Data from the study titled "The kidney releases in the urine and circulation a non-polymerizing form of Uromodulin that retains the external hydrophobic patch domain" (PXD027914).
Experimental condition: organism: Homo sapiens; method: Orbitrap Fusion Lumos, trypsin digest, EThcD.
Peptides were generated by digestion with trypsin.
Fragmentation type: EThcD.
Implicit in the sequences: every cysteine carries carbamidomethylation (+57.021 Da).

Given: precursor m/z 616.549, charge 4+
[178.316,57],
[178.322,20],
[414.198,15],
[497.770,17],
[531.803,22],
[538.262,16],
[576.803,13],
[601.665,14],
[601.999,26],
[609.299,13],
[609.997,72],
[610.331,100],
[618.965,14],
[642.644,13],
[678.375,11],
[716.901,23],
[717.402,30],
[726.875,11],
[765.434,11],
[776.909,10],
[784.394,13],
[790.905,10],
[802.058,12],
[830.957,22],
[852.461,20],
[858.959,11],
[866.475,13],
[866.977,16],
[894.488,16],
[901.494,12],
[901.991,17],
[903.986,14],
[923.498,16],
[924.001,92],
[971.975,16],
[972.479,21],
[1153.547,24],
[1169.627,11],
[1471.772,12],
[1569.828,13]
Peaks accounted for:
y4+: 538.262
y5+: 609.299
b18+++: 618.965
b19+++: 642.644
c19++: 971.975
c22++: 1153.547
c19++ iso1: 972.479
Interpretation: VGHHPADVSDPAQIADMLAYAER
Match probability: 30%
Other candidates: VGHHPADVSDPAQIADMIAYAER (confidence 30%)
I/L variants: identical fragment masses.
Observed mass: 2462.167 Da